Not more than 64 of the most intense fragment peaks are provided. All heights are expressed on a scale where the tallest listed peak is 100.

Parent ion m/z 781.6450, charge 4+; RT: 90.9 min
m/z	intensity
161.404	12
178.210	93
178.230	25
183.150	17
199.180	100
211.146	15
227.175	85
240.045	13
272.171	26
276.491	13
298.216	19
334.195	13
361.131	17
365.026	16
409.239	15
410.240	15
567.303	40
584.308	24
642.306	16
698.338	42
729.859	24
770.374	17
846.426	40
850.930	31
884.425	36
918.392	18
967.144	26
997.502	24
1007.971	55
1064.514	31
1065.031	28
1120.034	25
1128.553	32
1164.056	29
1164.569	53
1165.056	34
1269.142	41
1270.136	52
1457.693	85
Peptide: LLASSDPLAQIAEDK[+114.0429]PYAELWMGTHPR
Probability: 0.99
PTMs: a diglycine remnant of ubiquitin on K15
Formula: C139H215N37O43S
Source protein: Mannose-6-phosphate isomerase (MPI, P34949)
Neutral mass: 3122.551 Da
Fragment assignments:
161.404	12	unassigned
178.210	93	unassigned
178.230	25	unassigned
183.150	17	internal PL-CO
199.180	100	a2
211.146	15	internal PL
227.175	85	b2
240.045	13	unassigned
272.171	26	y2
276.491	13	unassigned
298.216	19	b3
334.195	13	unassigned
361.131	17	unassigned
365.026	16	unassigned
409.239	15	unassigned
410.240	15	internal PLAQ
567.303	40	y5
584.308	24	unassigned
642.306	16	unassigned
698.338	42	y6
729.859	24	unassigned
770.374	17	unassigned
846.426	40	y21(3+)
850.930	31	unassigned
884.425	36	y7
918.392	18	unassigned
967.144	26	unassigned
997.502	24	y8
1007.971	55	y16(2+)
1064.514	31	y17(2+)
1065.031	28	unassigned
1120.034	25	y18-NH3(2+)
1128.553	32	y18(2+)
1164.056	29	y19(2+)
1164.569	53	unassigned
1165.056	34	unassigned
1269.142	41	y21(2+)
1270.136	52	b22-H2O(2+)
1457.693	85	y12

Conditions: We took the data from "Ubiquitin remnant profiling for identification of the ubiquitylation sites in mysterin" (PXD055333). The sample was prepared from Homo sapiens. HEK293T lysates trypsin-digested; K-ε-GG ubiquitin remnant peptides enriched (PTMScan kit); EASY-nLC 1200 C18 120-min gradient; Orbitrap Fusion Lumos DDA, HCD 30%. Experimental condition: strain: HEK293T; material: cells; genotype: mysterin wild type overexpression; extract: K-ε-GG ubiquitin remnant peptide enrichment. Digest: trypsin. The mass spectrometer used was Orbitrap Fusion Lumos, with HCD as the fragmentation method.